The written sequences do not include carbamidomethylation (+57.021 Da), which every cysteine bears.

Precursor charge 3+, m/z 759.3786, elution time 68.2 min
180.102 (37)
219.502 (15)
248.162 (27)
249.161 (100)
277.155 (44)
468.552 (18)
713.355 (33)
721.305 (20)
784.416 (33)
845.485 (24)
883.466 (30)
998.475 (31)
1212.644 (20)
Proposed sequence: YILM(ox)NNEGLTLDVAHDNVTK 90%
Theoretical neutral mass: 2275.1154 Da | Matched intensity: 66% | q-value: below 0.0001 | Source protein: Valine--tRNA ligase (valS, Q97S45) | Protein's organism: Streptococcus pneumoniae | Measured neutral mass: 2275.114 Da | Order taken from the database: Y1-I2, L3-L9, T10-L11, V13-A14, H15-V18, T19-K20
Fragment annotation: 248.162: y2, 249.161: a2, 277.155: b2, 713.355: y6, 883.466: y8, 998.475: y9, 1212.644: y11

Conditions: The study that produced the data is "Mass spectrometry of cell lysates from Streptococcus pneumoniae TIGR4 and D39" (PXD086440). Organisms in this study: Streptococcus pneumoniae TIGR4 and Streptococcus pneumoniae D39. Recorded for this sample: strain: TIGR4; genotype: wild type; material: cell lysate; extract: size-exclusion fractions 4-5, >10 kDa, SDS-PAGE band. Digestion was done with trypsin. Spectra from Q Exactive HF.